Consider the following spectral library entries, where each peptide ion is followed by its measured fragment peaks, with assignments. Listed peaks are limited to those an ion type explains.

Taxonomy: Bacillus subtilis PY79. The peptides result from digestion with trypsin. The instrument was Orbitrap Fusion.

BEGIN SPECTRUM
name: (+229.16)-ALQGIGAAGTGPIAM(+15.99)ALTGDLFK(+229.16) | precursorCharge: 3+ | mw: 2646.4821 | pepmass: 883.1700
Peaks
1336.785/13 (b13); 1247.726/18 (y10-CH4SO)
1176.693/20 (y9-CH4SO); 1126.648/86 (b11)
1108.639/70 (b11-H2O); 1093.650/19 (y8)
1069.626/49 (b10); 1051.618/9 (b10-H2O)
1041.631/13 (a10); 1022.614/38 (y7)
968.578/42 (b9); 911.555/81 (b8)
909.529/80 (y6); 840.519/100 (b7)
812.524/14 (a7); 808.482/79 (y5)
769.481/89 (b6); 751.460/24 (y4)
712.460/52 (b5); 684.463/15 (a5)
636.432/59 (y3); 599.375/45 (b4)
542.353/28 (b3); 523.347/62 (y2)
414.293/14 (b2); 376.277/61 (y1)
301.209/10 (b1); 290.118/12 (int. AM(+15.99)A)
230.171/41 (cleaved tag); 219.081/14 (int. AM(+15.99))
155.082/10 (int. GP)
END SPECTRUM
Estimated probability: 0.99